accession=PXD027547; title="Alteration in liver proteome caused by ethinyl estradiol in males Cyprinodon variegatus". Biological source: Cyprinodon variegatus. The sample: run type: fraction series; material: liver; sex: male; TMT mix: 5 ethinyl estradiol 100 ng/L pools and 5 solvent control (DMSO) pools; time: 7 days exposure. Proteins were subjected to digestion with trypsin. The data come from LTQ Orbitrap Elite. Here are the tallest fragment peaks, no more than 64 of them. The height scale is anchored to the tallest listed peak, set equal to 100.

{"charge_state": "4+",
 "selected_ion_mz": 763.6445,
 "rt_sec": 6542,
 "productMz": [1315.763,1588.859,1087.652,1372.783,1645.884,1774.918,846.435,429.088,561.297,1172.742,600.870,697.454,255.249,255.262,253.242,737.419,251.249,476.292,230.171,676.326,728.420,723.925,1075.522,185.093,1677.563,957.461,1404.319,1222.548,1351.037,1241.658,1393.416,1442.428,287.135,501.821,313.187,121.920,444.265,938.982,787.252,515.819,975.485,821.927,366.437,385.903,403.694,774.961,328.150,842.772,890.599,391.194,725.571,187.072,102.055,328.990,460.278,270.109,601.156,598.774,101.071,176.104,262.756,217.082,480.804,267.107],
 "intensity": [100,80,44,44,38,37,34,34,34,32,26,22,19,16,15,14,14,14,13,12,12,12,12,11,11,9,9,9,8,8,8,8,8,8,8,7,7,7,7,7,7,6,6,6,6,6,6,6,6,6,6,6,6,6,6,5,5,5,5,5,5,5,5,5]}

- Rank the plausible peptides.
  {"(+229.16)-VDK(+229.16)GTAGLN(+0.98)GTDGETTTQGLDGLSER": "near certain"}

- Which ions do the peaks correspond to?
  391.194: y3 | 561.297: y5 | 676.326: y6 | 846.435: y8 | 444.265: b2 | 515.819: b6^2 | 1087.652: b7 | 600.870: b8^2 | 1315.763: b9 | 1372.783: b10 | 737.419: b11^2 | 1588.859: b12 | 1645.884: b13 | 1774.918: b14 | 287.135: y2-NH3 | 957.461: y9-NH3 | 728.420: b11-H2O^2 | 187.072: GE internal | 217.082: TD internal | 101.071: immonium Q | 102.055: immonium E | 230.171: intact tag